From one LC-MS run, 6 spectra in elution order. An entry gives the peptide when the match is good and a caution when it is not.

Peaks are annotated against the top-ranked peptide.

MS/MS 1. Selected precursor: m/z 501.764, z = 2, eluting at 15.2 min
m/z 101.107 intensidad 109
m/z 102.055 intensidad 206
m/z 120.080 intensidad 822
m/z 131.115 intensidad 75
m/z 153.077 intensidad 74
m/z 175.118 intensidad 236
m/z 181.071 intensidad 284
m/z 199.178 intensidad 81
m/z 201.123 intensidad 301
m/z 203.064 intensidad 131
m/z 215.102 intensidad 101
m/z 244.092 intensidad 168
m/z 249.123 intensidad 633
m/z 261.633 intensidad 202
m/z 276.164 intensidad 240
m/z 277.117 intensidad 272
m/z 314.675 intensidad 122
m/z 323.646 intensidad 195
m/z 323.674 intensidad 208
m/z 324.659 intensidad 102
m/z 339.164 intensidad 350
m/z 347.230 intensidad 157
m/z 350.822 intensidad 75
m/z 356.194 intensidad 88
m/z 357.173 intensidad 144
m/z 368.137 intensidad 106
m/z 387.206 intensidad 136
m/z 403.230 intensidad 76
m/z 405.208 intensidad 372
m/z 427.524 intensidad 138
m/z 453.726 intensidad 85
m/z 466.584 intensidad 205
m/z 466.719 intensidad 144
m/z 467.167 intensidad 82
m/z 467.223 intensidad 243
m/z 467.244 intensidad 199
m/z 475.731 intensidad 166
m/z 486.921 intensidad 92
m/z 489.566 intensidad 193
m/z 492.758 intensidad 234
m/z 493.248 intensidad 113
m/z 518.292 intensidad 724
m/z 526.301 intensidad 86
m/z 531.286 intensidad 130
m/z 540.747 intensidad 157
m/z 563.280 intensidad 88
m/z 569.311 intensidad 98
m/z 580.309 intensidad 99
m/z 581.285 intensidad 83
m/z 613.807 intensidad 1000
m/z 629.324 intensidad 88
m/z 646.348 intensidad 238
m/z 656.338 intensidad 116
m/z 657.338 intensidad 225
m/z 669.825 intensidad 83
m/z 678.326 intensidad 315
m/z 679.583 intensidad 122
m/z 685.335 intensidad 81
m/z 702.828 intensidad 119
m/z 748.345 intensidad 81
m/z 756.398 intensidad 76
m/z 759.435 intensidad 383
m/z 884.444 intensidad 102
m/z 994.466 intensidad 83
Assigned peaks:
y1 +R	175.118
y2 +T	276.164
y3 +E	405.208
y4 +L	518.292
y5 +Q	646.348
y5^2+	323.674
y6 +L	759.435
b2 +QN(+0.98)	244.092
b3 +L	357.173
y5-17	629.324
y5-18^2+	314.675
b3-18	339.164
b4-18	467.223
b5-18	580.309
b5-17	581.285
parent-18^2+	492.758
parent-17^2+	493.248
imm E	102.055
Suggested sequence: QN(+0.98)LQLETR 80%; Q(+0.98)NLQLETR 20%
The peaks do not settle the modification site.

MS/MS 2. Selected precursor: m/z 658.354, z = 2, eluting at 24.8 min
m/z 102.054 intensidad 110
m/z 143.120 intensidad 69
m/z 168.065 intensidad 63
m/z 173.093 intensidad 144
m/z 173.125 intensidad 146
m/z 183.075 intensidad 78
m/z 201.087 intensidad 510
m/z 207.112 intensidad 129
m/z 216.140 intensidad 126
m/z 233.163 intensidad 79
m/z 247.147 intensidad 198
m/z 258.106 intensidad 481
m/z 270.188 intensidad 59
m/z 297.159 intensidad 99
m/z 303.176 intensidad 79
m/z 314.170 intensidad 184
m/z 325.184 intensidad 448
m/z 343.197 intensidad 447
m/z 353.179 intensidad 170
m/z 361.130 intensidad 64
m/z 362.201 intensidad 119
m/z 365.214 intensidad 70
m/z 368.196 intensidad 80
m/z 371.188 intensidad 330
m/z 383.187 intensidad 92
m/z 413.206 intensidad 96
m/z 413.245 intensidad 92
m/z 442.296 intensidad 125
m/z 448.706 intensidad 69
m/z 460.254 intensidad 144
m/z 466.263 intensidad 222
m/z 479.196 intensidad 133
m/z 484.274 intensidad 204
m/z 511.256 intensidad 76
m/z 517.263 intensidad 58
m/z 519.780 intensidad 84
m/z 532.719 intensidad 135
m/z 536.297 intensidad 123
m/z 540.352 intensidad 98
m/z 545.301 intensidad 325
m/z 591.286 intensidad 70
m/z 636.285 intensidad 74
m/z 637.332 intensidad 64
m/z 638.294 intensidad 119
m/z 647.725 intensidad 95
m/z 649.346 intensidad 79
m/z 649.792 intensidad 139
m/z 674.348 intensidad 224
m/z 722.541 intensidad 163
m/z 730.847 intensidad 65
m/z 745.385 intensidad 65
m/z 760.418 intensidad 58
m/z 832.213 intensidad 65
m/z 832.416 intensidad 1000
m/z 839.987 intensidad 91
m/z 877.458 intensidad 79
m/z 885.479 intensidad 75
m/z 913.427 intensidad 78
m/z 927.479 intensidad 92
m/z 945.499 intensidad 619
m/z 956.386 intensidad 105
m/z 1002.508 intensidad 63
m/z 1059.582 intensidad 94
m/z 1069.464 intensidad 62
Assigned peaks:
y2 +QR	303.176
y4 +EL	545.301
y5 +E	674.348
y6 +A	745.385
y7 +S	832.416
y8 +L	945.499
b2 +EA	201.087
b3 +G	258.106
b4 +I	371.188
b5 +L	484.274
y8-18	927.479
b2-18	183.075
b4-18	353.179
b5-18	466.263
a1	102.054
a2	173.093
a4	343.197
parent-18^2+	649.346
Suggested sequence: EAGILSAEELQR 90%

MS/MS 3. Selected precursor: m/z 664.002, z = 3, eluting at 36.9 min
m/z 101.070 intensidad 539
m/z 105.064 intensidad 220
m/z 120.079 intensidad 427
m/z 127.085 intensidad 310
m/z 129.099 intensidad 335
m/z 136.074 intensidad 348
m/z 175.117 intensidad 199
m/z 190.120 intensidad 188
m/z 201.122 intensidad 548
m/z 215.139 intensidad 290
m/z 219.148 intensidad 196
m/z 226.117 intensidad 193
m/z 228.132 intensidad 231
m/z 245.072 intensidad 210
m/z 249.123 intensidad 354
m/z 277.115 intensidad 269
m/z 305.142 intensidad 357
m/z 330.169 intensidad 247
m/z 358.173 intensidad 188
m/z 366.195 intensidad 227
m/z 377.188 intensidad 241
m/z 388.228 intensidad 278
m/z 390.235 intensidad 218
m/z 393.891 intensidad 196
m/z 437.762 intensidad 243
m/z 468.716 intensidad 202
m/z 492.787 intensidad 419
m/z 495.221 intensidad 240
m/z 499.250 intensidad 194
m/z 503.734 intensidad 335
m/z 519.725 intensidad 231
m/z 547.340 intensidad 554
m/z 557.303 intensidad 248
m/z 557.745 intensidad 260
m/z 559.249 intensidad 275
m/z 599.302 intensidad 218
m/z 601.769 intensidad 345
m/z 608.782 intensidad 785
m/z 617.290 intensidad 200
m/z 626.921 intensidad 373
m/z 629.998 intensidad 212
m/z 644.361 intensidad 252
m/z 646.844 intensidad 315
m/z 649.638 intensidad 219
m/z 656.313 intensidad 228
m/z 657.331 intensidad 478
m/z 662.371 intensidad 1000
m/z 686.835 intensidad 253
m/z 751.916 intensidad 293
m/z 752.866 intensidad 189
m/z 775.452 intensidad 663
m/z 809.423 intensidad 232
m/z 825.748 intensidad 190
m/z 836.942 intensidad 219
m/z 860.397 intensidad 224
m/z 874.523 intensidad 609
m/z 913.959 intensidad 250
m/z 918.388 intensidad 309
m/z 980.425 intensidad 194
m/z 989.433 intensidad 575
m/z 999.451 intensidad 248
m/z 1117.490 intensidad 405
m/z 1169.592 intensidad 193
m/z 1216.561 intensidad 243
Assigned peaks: -
Suggested sequence: no peptide assigned

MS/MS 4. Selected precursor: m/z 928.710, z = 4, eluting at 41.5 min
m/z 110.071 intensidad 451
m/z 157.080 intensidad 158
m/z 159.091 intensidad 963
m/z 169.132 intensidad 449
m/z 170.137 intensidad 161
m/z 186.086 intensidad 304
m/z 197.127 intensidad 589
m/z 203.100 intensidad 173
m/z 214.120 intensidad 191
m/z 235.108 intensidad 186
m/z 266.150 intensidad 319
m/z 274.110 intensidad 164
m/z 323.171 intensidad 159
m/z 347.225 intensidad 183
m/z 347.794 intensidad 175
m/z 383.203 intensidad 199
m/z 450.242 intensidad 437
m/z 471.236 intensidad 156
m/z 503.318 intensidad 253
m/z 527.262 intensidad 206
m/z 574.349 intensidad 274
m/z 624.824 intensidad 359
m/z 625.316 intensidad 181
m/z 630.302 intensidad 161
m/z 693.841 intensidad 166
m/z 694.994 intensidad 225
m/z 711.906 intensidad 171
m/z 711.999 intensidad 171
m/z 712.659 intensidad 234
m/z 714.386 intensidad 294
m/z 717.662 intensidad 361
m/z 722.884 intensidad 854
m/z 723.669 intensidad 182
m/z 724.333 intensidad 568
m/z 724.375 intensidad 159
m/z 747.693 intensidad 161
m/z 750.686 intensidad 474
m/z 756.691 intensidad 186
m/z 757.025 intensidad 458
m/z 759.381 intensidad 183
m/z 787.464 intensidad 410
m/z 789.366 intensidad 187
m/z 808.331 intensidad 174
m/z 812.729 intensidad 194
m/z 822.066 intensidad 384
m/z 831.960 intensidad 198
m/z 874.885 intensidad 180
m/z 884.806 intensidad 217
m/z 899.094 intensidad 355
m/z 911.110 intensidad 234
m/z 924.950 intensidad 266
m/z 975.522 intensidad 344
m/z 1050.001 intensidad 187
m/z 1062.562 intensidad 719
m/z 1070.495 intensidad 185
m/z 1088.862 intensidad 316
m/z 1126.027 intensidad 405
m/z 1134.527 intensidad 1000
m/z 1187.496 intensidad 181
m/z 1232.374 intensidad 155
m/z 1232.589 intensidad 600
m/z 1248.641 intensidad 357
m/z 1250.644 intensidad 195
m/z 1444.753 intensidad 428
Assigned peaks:
y3 +SLK	347.225
y5 +GV	503.318
y6 +A	574.349
y8 +NV	787.464
y10 +GM	975.522
y11 +S	1062.562
y12 +W	1248.641
y12^2+	624.824
y14 +PV	1444.753
y14^2+	722.884
b2 +(+43.01)-LG	214.120
b4 +VH	450.242
b12^2+	693.841
b20^3+	723.669
b21^2+ +V	1134.527
b21^3+	756.691
b23^2+ +PV	1232.589
b23^3+	822.066
b30^3+	1070.495
VP-28 internal	169.132
VP internal	197.127
PVWSG internal	527.262
imm H	110.071
imm W	159.091
b21^3+ isotope	757.025
Suggested sequence: (+43.01)-LGVHPLSC(+57.02)HGWVLGEHGDSSVPVWSGMNVAGVSLK 30%

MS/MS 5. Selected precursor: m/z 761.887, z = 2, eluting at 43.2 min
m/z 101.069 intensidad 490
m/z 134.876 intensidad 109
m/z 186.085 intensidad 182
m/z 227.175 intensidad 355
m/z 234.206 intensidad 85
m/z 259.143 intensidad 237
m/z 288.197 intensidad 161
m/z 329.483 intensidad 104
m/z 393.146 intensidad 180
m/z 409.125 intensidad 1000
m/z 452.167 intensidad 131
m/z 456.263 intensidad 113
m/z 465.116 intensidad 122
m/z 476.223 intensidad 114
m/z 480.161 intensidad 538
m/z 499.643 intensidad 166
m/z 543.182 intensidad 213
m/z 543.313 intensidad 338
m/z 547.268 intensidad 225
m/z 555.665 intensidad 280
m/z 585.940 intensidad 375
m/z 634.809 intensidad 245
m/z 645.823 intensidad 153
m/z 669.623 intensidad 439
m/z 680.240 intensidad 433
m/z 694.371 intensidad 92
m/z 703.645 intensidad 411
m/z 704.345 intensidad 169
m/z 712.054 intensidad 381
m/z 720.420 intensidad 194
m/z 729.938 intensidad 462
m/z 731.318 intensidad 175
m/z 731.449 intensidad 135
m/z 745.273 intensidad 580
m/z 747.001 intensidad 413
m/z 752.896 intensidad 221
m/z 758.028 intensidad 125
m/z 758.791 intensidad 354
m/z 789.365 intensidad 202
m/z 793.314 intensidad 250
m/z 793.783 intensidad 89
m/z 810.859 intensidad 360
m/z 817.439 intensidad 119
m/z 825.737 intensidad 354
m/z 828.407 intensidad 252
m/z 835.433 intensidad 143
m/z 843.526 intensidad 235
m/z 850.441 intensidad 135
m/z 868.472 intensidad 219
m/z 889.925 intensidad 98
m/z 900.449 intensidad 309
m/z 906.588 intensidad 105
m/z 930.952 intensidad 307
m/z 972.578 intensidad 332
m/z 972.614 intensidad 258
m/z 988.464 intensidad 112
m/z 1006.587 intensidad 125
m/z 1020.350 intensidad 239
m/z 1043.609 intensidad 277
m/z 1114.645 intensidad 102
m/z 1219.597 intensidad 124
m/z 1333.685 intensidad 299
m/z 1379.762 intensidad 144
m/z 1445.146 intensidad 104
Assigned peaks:
y2 +LR	288.197
y7	843.526
y8 +E	972.578
y9 +A	1043.609
y10 +A	1114.645
y12 +QH	1379.762
b3 +C(+39.99)QH	409.125
b4 +A	480.161
b6 +AE	680.240
b7 +I	793.314
a4	452.167
parent-18^2+	752.896
imm Q	101.069
Suggested sequence: C(+39.99)QHAAEIITDLLR 85%

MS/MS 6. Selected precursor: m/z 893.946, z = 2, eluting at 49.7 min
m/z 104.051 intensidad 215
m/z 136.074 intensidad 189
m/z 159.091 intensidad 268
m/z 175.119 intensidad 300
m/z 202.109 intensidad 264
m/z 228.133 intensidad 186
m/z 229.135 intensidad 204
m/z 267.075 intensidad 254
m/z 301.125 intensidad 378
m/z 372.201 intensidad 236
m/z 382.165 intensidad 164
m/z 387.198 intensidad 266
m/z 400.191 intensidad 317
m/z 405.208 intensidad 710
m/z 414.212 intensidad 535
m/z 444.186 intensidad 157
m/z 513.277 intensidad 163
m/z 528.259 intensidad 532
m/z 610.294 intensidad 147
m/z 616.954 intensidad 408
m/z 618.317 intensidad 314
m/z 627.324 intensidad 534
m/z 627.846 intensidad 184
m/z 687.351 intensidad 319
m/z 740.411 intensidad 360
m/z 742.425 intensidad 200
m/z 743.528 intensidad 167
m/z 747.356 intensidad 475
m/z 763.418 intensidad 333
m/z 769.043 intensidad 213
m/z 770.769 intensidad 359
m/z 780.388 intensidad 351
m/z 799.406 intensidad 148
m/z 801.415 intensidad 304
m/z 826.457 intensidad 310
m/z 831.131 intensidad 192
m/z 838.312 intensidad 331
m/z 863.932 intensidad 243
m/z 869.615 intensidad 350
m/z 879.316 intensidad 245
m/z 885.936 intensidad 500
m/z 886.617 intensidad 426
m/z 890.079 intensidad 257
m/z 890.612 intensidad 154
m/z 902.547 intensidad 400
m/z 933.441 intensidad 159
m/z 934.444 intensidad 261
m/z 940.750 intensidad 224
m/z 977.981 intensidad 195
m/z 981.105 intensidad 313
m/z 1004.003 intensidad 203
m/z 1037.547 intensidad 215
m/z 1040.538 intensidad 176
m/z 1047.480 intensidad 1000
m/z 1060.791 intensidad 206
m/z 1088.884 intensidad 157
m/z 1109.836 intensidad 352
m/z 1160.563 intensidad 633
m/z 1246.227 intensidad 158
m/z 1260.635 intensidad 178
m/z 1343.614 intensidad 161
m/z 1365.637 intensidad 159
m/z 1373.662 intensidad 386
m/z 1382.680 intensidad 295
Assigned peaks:
y1 +R	175.119
y3 +TE	405.208
y5 +NV	618.317
y6 +E	747.356
y7 +W	933.441
y8 +N	1047.480
y9 +I	1160.563
y11 +NV	1373.662
y11^2+	687.351
y12^2+ +W	780.388
b2 +(+43.01)-AI	228.133
b3 +W	414.212
b4 +N	528.259
b5 +V	627.324
b6 +I	740.411
b8 +NW	1040.538
b11 +ENV	1382.680
y3-18	387.198
b5-17	610.294
b11-17	1365.637
IWNV internal	513.277
imm W	159.091
Suggested sequence: (+43.01)-AIWNVINWENVTER 85%

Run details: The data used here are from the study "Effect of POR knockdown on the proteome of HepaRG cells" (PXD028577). Taxonomy: Homo sapiens. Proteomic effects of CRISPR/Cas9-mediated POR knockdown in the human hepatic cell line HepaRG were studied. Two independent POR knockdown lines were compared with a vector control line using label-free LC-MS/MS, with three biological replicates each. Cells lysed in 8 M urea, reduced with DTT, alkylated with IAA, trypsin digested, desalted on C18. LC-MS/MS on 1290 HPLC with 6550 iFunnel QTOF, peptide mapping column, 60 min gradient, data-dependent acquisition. Sample details: strain: HepaRG; material: differentiated HepaRG cells. Proteins were proteolysed with trypsin. Instrument used: 6550 iFunnel Q-TOF LC/MS.